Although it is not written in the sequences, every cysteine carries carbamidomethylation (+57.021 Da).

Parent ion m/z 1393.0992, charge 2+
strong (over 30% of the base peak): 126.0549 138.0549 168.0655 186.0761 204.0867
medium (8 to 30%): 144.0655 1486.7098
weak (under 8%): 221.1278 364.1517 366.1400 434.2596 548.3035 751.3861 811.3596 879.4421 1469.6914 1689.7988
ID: TFDVSNFQN(HexNAc4Hex3)SSIK, probability 0.90
Modified residues: an N-glycan of composition HexNAc4Hex3 on N9; Elemental formula: C115H181N21O58; Theoretical neutral mass: 2784.1859 Da; Mass error: -0.7 ppm; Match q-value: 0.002; Protein match: Angiotensin-converting enzyme (Ace, P09470); Residues: 711-723; Species: Mus musculus; Neutral mass: 2784.184 Da; Order not shown by the fragments: T1-D3, V4-F7, S10-K13
Identified fragments:
204.0867 HexNAc oxonium
138.0549 HexNAc fragment oxonium
168.0655 HexNAc-2H2O oxonium
186.0761 HexNAc-H2O oxonium
144.0655 HexNAc fragment oxonium
1486.7098 Y0
364.1517 b3
366.1400 HexHexNAc oxonium
221.1278 a2
811.3596 b7
1689.7988 Y1
434.2596 y4
548.3035 y5

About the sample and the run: The material is from Mus musculus. The sample: material: testis. Enzymatic digestion was performed using trypsin. Mass spectrometer: LTQ Orbitrap Velos.